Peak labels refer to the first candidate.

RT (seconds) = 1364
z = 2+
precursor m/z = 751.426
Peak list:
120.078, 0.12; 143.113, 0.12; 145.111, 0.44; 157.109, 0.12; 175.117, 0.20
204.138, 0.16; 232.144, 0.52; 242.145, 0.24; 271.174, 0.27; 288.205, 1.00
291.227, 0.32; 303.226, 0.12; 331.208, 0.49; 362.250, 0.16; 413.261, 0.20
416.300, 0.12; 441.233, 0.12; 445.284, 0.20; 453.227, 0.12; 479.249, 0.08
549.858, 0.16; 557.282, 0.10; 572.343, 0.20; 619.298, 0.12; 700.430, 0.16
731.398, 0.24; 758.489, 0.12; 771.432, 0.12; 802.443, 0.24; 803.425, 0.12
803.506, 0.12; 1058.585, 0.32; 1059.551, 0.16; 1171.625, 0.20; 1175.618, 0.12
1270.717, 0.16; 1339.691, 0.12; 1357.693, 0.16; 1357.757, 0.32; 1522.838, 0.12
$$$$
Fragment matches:
y1 +R 175.117
y2 +I 288.205
y6 731.398
y7 +A 802.443
y9 +QQ 1058.585
y10 +I 1171.625
y11 +V 1270.717
b1 +[iTRAQ4plex]-S 232.144
b2 +V 331.208
b4 +IQ 572.343
b5 +Q 700.430
b6 +A 771.432
y1-18 157.109
y2-17 271.174
a2 303.226
a3 416.300
internal IQ 242.145
whole tag 145.111
Top candidate: [iTRAQ4plex]-SVIQQALQSDIR (99%)
Elemental formula: C61[13C]3H112N19[15N]O21
Theoretical neutral mass: 1500.8382 Da
Explained intensity: 61%
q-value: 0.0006
Protein: Peroxidase (COLO4_29336, A0A1R3HF19)
Organism: Corchorus olitorius
Neutral mass: 1500.837 Da
Stretches of unproven order: L7-D10

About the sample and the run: The sample under study is from Corchorus olitorius. The study asks how the extracellular matrix (cell wall) proteome of jute seedlings changes over time after infection with the stem rot fungus Macrophomina phaseolina. An uninfected control and samples taken at 24, 48 and 96 hours post infection were labelled with iTRAQ 4-plex, pooled, split by SCX into eight fractions and analysed by LC-MS/MS, with four biological replicates described. Recorded for this sample: run type: fraction series; material: seedling extracellular matrix; extract: CaCl2-extracted cell wall proteins; itraq mix: uninfected control (114), Macrophomina phaseolina infected 24 h (115), 48 h (116), 96 h (117); fraction: SCX fraction 5. Proteins were proteolysed with trypsin. MS used: TripleTOF 6600.